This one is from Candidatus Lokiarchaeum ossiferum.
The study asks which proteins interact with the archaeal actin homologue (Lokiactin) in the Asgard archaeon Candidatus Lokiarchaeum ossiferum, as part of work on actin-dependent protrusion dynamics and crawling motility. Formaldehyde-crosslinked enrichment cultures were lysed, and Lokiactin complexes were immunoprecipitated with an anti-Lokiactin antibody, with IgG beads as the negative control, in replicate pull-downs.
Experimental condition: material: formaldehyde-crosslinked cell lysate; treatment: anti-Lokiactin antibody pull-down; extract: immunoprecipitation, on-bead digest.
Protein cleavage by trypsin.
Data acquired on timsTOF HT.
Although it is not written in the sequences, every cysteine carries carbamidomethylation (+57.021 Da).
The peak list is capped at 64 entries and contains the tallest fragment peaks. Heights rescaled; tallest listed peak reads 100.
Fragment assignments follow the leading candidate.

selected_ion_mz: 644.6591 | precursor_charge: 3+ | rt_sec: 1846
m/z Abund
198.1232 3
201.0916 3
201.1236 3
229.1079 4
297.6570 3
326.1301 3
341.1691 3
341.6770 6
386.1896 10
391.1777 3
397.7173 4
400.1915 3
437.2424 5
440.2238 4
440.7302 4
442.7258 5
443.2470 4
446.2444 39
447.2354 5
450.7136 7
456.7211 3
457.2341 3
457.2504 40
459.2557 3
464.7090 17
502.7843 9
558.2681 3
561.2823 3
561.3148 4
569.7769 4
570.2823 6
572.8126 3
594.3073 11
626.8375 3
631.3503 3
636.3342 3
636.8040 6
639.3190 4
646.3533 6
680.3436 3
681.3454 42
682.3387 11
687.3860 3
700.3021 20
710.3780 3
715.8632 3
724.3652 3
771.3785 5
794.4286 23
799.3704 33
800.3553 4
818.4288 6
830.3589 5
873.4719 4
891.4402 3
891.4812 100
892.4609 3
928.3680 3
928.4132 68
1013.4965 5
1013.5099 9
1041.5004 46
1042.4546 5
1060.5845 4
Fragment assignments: {"y8": 891.4812, "b9": 928.4132, "b10": 1041.5004, "y6": 681.3454, "y4": 457.2504, "y8^2+": 446.2444, "b8": 799.3704, "y7": 794.4286, "b7": 700.3021, "b9^2+": 464.7090, "y5": 594.3073, "y9^2+": 502.7843, "a8": 771.3785, "y8-18^2+": 437.2424, "a10": 1013.4965, "y7^2+": 397.7173, "y8-18": 873.4719, "b11^2+": 569.7769, "y4-17": 440.2238, "b8-18^2+": 391.1777, "b8^2+": 400.1915, "y5^2+": 297.6570, "y6^2+": 341.1691, "internal LS": 201.1236}
Sequence: GNRDAEGVEIPLSHPNAR (fairly confident, 90%)
Monoisotopic mass: 1930.9609 Da; Intensity explained: 74%; Bond coverage: 8 of 17; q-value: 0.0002; Taxon: Candidatus Lokiarchaeum; Measured neutral mass: 1930.955 Da; Order not shown by the fragments: G1-G7, P15-R18